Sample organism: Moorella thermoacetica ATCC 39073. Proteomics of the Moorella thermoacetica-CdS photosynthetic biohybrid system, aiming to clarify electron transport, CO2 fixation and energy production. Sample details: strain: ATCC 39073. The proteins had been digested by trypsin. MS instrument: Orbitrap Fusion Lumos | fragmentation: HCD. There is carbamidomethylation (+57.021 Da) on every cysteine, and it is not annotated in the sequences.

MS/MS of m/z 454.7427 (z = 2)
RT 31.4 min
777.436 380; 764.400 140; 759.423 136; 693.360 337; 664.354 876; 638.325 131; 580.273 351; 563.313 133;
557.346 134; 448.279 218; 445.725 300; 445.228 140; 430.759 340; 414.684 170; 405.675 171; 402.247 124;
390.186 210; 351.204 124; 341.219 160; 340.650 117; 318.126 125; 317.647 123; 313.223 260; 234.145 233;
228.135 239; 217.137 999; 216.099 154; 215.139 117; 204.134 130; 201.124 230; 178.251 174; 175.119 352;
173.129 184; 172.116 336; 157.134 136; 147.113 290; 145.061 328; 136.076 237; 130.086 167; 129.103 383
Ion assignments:
129.103	y1-H2O
130.086	y1-NH3
147.113	y1
217.137	a2
234.145	y2
448.279	y4
664.354	y6
759.423	y7-H2O
777.436	y7
Matches:
#1 MLTDTLSK [almost certain]
Modifications: none; Monoisotopic mass: 907.4685 Da; Explained intensity: 37%; Bond coverage: 5 of 7; Measured neutral mass: 907.471 Da; Order taken from the database: T3-D4, T5-L6
Another precursor seems to contribute: SGALDNFGK, charge 2, m/z 454.73; its peaks: b2 145.061, y2 204.134, b3 216.099, y3 351.204, y5 580.273, y6 693.360, y7 764.400